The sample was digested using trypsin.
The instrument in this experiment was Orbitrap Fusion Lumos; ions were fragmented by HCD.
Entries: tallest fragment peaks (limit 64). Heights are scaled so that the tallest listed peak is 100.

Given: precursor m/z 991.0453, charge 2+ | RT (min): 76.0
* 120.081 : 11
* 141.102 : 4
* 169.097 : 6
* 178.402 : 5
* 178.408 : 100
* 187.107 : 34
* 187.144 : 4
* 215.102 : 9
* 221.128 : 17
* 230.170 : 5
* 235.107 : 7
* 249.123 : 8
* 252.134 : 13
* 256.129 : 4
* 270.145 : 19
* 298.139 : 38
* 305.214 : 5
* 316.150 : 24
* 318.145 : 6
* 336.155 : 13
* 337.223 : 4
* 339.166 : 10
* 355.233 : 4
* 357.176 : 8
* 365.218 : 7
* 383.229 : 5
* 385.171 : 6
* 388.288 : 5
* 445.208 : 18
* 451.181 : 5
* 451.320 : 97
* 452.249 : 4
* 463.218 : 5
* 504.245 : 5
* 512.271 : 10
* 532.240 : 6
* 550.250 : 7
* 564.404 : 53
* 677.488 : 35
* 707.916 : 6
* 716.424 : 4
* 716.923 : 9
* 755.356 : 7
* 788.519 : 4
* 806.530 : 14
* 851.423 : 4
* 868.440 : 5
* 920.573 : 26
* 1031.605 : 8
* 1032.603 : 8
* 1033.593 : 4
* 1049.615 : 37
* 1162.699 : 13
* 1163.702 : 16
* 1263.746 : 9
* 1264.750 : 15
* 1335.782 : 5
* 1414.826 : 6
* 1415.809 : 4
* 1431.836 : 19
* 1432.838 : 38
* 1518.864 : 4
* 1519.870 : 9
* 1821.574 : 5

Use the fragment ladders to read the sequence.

With a charge of 2+, the precursor at m/z 991.0453 amounts to 1980.076 Da as a neutral molecule.

We read the y series from the C-terminus, starting from water plus a proton (19.018):
y1 451.320: +432.302 = K(+304.21)
y2 564.404: +113.084 = L/I
y3 677.488: +113.084 = L/I
y4 806.530: +129.042 = E
y5 920.573: +114.043 = N
y6 1049.615: +129.042 = E
y7 1162.699: +113.084 = L/I
y8 1263.746: +101.047 = T
y10 1431.836: +168.090 = a gap consistent with A + P
y11 1518.864: +87.028 = S
Difference between MH+ and the last y ion: 462.22 = residues left unassigned

b ladder as read from the N-terminus, with a proton (1.007) as the base:
b2 215.102: +214.095 = a gap consistent with D + V
b3 316.150: +101.048 = T
b4 463.218: +147.068 = F
b5 550.250: +87.032 = S

From these steps alone: [214.095 Da]TFS[168.090 Da]TLENELLK[+304.2071]. L = Leu or Ile.

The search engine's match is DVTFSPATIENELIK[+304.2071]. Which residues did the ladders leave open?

DV accounts for the 214.095 gap (calc. 214.095).
PA accounts for the 168.090 gap (calc. 168.090).
The whole peptide comes to 1980.074 Da, against 1980.076 measured.

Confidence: 99%
Annotation: 120.081 (Imm-F), 141.102 (internal-PA-CO), 169.097 (internal-PA), 187.107 (a2+), 215.102 (b2+), 221.128 (internal-TF-CO), 235.107 (internal-FS), 249.123 (internal-TF), 252.134 (internal-PAT-H2O), 256.129 (internal-SPA), 270.145 (internal-PAT), 298.139 (b3-H2O+), 305.214 (intact tag), 316.150 (b3+), 318.145 (internal-TFS-H2O), 336.155 (internal-TFS), 339.166 (internal-IEN-H2O), 357.176 (internal-IEN), 383.229 (internal-PATI), 445.208 (b4-H2O+), 451.320 (y1+), 463.218 (b4+), 512.271 (internal-PATIE), 532.240 (b5-H2O+), 550.250 (b5+), 564.404 (y2+), 677.488 (y3+), 716.424 (y10++), 788.519 (y4-H2O+), 806.530 (y4+), 920.573 (y5+), 1031.605 (y6-H2O+), 1032.603 (y6-H2O+ isotope), 1049.615 (y6+), 1162.699 (y7+), 1163.702 (y7+ isotope), 1263.746 (y8+), 1431.836 (y10+), 1518.864 (y11+)